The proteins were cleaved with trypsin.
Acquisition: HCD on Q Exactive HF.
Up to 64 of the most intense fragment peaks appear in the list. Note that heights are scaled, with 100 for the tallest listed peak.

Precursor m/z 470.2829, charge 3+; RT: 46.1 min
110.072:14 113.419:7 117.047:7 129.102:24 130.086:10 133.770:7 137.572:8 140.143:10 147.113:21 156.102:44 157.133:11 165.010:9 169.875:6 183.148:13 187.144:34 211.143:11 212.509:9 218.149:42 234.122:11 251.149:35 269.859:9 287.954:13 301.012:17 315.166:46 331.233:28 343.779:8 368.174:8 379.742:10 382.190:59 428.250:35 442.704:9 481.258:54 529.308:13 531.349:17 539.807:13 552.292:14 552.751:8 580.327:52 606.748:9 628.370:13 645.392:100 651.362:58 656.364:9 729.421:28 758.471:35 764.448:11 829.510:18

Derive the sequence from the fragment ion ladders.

Precursor: m/z 470.2829; charge: 3+; neutral mass: 1407.827 Da.

We read the y series from the C-terminus, starting from water plus a proton (19.018):
y1 147.113: +128.095 = K
y2 218.149: +71.036 = A
y3 331.233: +113.084 = L/I
y ion 531.349: +200.116 = possibly L/I + S, or T + V
y ion 645.392: +114.043 = N
y ion 758.471: +113.079 = L/I
y ion 829.510: +71.039 = A
MH+ - last y ion: 579.32 = an unresolved gap

b-ion ladder, read starting at the N-terminus, from a single proton (1.007):
b2 251.149: +250.142 = possibly H + L/I
b3 382.190: +131.041 = M
b4 481.258: +99.068 = V
b5 580.327: +99.069 = V
b6 651.362: +71.035 = A
b7 764.448: +113.086 = L/I

Combined: {250.142}MVVALN{200.116}LAK. These steps give only the mass of each gap. L is written for L/I.

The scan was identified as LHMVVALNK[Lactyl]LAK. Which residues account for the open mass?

- LH: calculated 250.143, observed 250.142
- K[Lactyl]: calculated 200.116, observed 200.116
Total: 1407.827 Da calculated, 1407.827 Da from the precursor.

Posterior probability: 0.90
Peak assignments:
| m/z | ion |
|---|---|
| 110.072 | immonium H |
| 129.102 | y1-H2O |
| 130.086 | y1-NH3 |
| 147.113 | y1 |
| 218.149 | y2 |
| 251.149 | b2 |
| 315.166 | int(NK[Lactyl]) |
| 331.233 | y3 |
| 368.174 | int(HMV) |
| 379.742 | y6++ |
| 382.190 | b3 |
| 428.250 | int(LNK[Lactyl]) |
| 481.258 | b4 |
| 531.349 | y4 |
| 539.807 | b9++ |
| 580.327 | b5 |
| 628.370 | y5-NH3 |
| 645.392 | y5 |
| 651.362 | b6 |
| 758.471 | y6 |
| 764.448 | b7 |
| 829.510 | y7 |